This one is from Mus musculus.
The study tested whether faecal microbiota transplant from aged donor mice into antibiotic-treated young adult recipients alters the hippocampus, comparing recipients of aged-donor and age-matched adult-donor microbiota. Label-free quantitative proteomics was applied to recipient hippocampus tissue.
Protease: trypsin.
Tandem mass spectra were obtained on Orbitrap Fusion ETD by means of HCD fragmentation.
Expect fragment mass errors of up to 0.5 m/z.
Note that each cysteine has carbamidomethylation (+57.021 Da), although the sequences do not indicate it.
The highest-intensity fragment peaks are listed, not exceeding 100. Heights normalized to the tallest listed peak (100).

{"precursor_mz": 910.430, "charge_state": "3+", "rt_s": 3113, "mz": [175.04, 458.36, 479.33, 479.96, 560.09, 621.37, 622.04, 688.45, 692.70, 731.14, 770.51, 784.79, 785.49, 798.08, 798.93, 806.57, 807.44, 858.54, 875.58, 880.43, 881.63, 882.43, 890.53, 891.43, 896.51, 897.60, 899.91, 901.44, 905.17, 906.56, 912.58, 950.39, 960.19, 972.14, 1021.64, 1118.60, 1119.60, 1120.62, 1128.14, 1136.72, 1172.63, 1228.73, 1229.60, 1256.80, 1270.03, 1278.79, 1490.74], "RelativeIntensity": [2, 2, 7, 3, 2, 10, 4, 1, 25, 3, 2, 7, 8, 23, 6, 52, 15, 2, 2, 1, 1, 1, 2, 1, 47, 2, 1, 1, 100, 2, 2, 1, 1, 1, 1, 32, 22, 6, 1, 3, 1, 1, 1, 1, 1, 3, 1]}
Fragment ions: y1 175.04 | y4 458.36 | y10 1118.60 | y18^3+ 692.70 | b13^2+ 806.57 | b19^2+ 1136.72 | y10 isotope 1119.60
Assignment: [Carbamyl]-GYFEDRRPSANCDPYAVTEAIVR
ID confidence: 25%
Alternatives: something else (confidence 75%)